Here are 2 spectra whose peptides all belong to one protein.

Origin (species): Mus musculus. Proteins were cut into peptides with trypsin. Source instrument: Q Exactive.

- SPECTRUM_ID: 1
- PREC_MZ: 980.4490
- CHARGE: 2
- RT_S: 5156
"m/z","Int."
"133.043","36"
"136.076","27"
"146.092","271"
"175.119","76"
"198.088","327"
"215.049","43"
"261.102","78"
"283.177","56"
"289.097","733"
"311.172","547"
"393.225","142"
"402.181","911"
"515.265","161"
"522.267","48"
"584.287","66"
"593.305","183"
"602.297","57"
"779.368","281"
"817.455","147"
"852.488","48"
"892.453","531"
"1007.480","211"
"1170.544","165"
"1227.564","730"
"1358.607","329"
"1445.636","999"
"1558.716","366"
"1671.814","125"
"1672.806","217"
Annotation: 175.119 (y1) | 393.225 (y3) | 522.267 (y4) | 593.305 (y5) | 779.368 (y7) | 892.453 (y8) | 1007.480 (y9) | 1170.544 (y10) | 1227.564 (y11) | 1358.607 (y12) | 1445.636 (y13) | 1558.716 (y14) | 1671.814 (y15) | 289.097 (b2) | 402.181 (b3) | 515.265 (b4) | 602.297 (b5) | 584.287 (b5-H2O) | 261.102 (a2) | 133.043 (C(cam) immonium) | 136.076 (Y immonium) | 1672.806 (y15 iso1)
Rank 1: [Carbamidomethyl]-AC[Carbamidomethyl]LISMGYDLGEAEFAR
Posterior probability: 90%

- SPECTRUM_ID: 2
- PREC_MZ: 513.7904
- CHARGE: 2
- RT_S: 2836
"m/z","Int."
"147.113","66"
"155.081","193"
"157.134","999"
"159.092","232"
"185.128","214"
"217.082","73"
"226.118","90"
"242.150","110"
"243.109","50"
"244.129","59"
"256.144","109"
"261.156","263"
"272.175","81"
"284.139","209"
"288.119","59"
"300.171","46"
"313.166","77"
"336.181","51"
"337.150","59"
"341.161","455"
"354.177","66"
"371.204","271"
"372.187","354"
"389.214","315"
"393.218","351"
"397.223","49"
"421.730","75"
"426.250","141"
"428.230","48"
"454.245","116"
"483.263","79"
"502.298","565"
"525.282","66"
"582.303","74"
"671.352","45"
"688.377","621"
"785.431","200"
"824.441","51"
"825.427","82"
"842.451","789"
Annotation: 147.113 (y1) | 261.156 (y2) | 389.214 (y3) | 502.298 (y4) | 688.377 (y5) | 785.431 (y6) | 393.218 (y6^2+) | 842.451 (y7) | 421.730 (y7^2+) | 185.128 (b2) | 242.150 (b3) | 525.282 (b5) | 244.129 (y2-NH3) | 371.204 (y3-H2O) | 372.187 (y3-NH3) | 671.352 (y5-NH3) | 336.181 (y5-NH3^2+) | 825.427 (y7-NH3) | 157.134 (a2) | 155.081 (internal-GP) | 243.109 (internal-QN) | 256.144 (internal-PW-CO) | 272.175 (internal-WI-CO) | 284.139 (internal-PW) | 300.171 (internal-WI) | 341.161 (internal-GPW) | 397.223 (internal-PWI) | 428.230 (internal-WIQ) | 454.245 (internal-IGPW) | 159.092 (W immonium)
Rank 1: AIGPWIQNK
Posterior probability: 99%

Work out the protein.
Alpha-actinin-2 (Actn2, Q9JI91).

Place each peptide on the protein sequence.
AIGPWIQNK (648-656), ACLISMGYDLGEAEFAR (780-796).

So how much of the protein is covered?
Together they cover 26 out of 894 residues (3%).